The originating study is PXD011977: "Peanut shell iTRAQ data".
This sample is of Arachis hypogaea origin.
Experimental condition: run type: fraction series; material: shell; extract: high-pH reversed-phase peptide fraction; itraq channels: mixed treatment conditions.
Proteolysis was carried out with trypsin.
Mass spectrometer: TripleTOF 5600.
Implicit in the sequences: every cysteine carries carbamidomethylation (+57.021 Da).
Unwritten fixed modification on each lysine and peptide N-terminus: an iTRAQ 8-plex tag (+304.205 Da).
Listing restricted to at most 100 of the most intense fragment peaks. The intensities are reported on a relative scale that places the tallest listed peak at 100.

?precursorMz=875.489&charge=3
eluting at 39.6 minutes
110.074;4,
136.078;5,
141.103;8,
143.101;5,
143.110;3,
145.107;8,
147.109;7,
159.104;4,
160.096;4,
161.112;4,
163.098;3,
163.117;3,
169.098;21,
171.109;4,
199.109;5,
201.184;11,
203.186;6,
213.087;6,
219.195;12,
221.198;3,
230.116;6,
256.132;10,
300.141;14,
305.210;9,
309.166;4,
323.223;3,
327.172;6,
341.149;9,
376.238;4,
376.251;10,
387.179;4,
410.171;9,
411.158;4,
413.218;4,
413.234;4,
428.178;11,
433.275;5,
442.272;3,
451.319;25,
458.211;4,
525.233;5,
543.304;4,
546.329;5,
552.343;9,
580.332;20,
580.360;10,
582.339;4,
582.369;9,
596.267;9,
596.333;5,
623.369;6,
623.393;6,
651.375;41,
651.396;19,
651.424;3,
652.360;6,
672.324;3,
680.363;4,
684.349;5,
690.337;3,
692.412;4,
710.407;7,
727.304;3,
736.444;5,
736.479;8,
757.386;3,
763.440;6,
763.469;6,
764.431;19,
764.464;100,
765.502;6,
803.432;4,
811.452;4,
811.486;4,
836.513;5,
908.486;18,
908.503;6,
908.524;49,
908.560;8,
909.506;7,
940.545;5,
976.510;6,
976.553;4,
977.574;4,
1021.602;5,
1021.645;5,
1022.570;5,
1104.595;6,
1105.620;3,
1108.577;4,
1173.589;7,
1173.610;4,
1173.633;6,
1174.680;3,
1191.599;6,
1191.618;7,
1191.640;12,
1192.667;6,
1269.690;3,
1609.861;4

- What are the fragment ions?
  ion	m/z
int SPA	256.132
int PAM	300.141
int PDQ	341.149
b1	376.251
int PDQS	428.178
b2	433.275
y1	451.319
int PTQM	458.211
int PDQSP	525.233
a3	552.343
b3	580.332
y2	582.369
int PDQSPA	596.267
b4	651.375
y3-H2O	692.412
y3	710.407
b5	764.464
y4	811.452
y5	908.524
b7	976.553
y6	1021.602
b8	1104.595
b9-H2O	1173.610
b9	1191.640

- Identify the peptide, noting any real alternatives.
  AGFAIPDQSPAMIIPTQMK (0.99)

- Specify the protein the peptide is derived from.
  Actin-related protein 7 (Ahy_A03g015947, A0A445E1N6), residues 15 to 33 (shared; other genes: 1).

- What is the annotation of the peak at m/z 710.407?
  You are looking at y3 at m/z 710.407, which corresponds to the last 3 residues (QMK), charge 1+.

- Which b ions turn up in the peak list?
  b1, b2, b3, b4, b5, b7, b8 and b9.